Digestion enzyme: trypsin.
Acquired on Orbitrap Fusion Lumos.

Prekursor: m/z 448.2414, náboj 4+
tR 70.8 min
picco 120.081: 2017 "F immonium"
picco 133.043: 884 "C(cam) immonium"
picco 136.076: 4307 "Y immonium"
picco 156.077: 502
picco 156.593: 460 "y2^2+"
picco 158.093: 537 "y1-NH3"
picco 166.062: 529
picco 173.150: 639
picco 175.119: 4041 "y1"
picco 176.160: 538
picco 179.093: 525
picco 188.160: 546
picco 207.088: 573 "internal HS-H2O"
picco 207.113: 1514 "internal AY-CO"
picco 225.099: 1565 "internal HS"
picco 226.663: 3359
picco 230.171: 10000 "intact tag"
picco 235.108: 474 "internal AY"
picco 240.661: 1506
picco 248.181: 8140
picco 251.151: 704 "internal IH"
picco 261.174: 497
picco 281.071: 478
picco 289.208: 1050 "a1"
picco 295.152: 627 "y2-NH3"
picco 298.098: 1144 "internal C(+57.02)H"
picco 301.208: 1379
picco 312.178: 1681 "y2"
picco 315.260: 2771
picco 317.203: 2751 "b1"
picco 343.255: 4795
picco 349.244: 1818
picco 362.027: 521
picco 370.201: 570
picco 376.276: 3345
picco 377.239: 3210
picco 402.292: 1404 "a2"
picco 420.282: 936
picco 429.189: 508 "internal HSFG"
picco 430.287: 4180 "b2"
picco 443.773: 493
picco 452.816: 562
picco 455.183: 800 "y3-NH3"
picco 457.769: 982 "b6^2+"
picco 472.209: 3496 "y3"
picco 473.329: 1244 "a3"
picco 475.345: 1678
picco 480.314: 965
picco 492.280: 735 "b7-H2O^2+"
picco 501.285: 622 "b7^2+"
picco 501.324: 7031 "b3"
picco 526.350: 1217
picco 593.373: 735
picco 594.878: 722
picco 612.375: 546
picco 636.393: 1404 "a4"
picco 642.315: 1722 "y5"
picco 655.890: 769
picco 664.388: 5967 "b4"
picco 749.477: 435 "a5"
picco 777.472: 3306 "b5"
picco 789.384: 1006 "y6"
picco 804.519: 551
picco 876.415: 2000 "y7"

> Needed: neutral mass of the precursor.
1788.936 Da, which is the difference m/z − 1.00728 multiplied by 4.

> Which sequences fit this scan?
{"(+229.16)-SLAYIHSFGIC(+57.02)HR": 0.99}

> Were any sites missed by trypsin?
No missed sites.

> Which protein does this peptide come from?
Glycogen synthase kinase-3 beta (Gsk3b, Q9WV60), residues 168 to 180.